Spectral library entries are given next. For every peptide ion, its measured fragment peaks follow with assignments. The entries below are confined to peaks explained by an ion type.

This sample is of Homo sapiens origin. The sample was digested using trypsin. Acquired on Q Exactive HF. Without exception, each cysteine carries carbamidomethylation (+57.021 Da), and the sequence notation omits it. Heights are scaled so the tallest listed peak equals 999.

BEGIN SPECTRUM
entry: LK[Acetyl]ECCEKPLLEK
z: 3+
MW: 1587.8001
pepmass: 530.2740
129.10 999 y1-H2O
599.38 571 y5
126.09 425 imm(K(ac)-NH3)
147.11 417 y1
644.31 395 y10-H2O^2
653.31 383 y10^2
258.14 289 y2-H2O
130.09 285 y1-NH3
284.20 236 b2
738.37 226 y11^2
727.47 165 y6
276.15 161 y2
389.24 120 y3
1016.54 118 y8
524.27 111 precursor-H2O^3
1176.58 106 y9
453.27 99 int(PLLE)
856.51 98 y7
580.28 94 y9-NH3^2
588.79 92 y9^2
266.18 90 b2-H2O
729.86 85 y11-H2O^2 isotope
133.04 83 imm(C(cam))
729.35 83 y11-H2O^2
END SPECTRUM
Reliability: 85%

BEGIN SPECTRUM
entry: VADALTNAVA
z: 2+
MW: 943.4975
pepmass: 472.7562
72.08 999 imm(V)
171.11 120 b2
143.12 109 a2
189.12 107 y2
756.39 77 b8
90.06 76 y1
685.35 75 b7
470.26 66 b5
86.10 61 imm(L/I)
667.34 54 b7-H2O
287.14 51 int(TNA)
668.33 47 b7-NH3
553.30 45 b6-H2O
87.06 39 imm(N)
286.14 38 b3
198.09 37 int(TN-H2O)
357.18 37 b4
371.19 33 int(ADAL)
400.22 28 int(ALTN)
216.10 28 int(TN)
285.16 27 int(NAV)
258.11 26 int(ADA)
738.38 24 b8-H2O
442.27 23 a5
739.37 22 b8-NH3
386.20 19 int(TNAV)
329.18 17 a4
186.09 16 int(NA)
571.31 15 b6
74.06 14 imm(T)
END SPECTRUM
Reliability: 99%